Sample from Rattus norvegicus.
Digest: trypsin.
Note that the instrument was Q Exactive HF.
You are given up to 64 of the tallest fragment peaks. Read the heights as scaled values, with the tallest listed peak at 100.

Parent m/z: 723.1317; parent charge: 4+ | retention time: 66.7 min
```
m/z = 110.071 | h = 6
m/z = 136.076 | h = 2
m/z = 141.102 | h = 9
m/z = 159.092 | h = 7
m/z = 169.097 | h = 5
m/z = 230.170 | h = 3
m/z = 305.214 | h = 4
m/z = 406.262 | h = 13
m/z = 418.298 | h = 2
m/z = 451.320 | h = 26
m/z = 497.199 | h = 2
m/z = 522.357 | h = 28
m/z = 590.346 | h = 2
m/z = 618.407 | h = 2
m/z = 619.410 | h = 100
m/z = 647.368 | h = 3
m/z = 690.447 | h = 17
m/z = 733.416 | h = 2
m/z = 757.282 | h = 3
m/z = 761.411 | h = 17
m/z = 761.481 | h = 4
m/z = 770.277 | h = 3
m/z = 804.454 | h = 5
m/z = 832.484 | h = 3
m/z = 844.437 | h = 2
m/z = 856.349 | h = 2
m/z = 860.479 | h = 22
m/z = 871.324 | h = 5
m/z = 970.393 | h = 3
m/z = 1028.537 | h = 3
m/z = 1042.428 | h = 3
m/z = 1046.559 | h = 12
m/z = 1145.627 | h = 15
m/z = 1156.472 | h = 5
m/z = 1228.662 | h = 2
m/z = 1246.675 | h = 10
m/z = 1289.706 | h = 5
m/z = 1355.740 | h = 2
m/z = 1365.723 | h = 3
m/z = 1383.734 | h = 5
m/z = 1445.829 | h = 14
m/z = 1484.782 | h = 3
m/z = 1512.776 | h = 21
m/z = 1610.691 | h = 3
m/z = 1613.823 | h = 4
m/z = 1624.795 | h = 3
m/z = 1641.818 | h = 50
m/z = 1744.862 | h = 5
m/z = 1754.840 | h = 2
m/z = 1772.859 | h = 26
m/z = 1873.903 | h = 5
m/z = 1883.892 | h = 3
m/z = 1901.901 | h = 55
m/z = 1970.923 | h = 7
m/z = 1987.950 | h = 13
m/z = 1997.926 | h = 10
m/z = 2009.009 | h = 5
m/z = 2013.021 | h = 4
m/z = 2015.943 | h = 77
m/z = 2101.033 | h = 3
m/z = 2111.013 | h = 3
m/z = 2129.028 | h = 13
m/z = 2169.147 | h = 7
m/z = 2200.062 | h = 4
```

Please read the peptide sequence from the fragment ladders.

Precursor m/z = 723.1317, charge = 4+, neutral mass = 2888.498 Da.

The y series is read from the C-terminus and starts from water plus a proton (19.018):
y1 451.320: +432.302 = K(+304.21)
y2 522.357: +71.037 = A
y3 619.410: +97.053 = P
y4 690.447: +71.037 = A
y5 761.481: +71.034 = A
Step from the last y ion to MH+: 2128.02 = an open gap

Here is the b series, read from the N-terminus and starting from a proton (1.007):
b1 406.262: +405.255 = T with the terminal +304.21
b3 590.346: +184.084 = a gap that could be P + S
b4 647.368: +57.022 = G
b5 761.411: +114.043 = N
b6 860.479: +99.068 = V
b7 1046.559: +186.080 = W
b8 1145.627: +99.068 = V
b9 1246.675: +101.048 = T
b10 1383.734: +137.059 = H
b11 1512.776: +129.042 = E
b12 1641.818: +129.042 = E
b13 1772.859: +131.041 = M
b14 1901.901: +129.042 = E
b15 2015.943: +114.042 = N
b16 2129.028: +113.085 = L/I
b17 2200.062: +71.034 = A

That gives [+304.2071]-T[184.084]GNVWVTHEEMENLAAPAK[+304.2071]; these steps do not settle the rest. Each L may be isoleucine.

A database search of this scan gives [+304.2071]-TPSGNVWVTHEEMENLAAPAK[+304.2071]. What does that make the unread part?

The gap of 184.084 is PS, calculated 184.085.
Total: 2888.499 Da calculated, 2888.498 Da from the precursor.

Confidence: high, 99%
Peak identities:
- y1, 451.320
- y2, 522.357
- y3, 619.410
- y4, 690.447
- y5, 761.481
- b1, 406.262
- b3, 590.346
- b4, 647.368
- b5, 761.411
- b6, 860.479
- b7, 1046.559
- b8, 1145.627
- b9, 1246.675
- b10, 1383.734
- b11, 1512.776
- b12, 1641.818
- b13, 1772.859
- b14, 1901.901
- b15, 2015.943
- b16, 2129.028
- b17, 2200.062
- y15-NH3, 2013.021
- b9-H2O, 1228.662
- b10-H2O, 1365.723
- b12-NH3, 1624.795
- b13-H2O, 1754.840
- b14-H2O, 1883.892
- b15-H2O, 1997.926
- b16-H2O, 2111.013
- a5, 733.416
- a6, 832.484
- a10, 1355.740
- a11, 1484.782
- a12, 1613.823
- a13, 1744.862
- a14, 1873.903
- a15, 1987.950
- a16, 2101.033
- int AP-CO, 141.102
- int AP, 169.097
- int THEE, 497.199
- imm(H), 110.071
- imm(W), 159.092
- tag ion, 305.214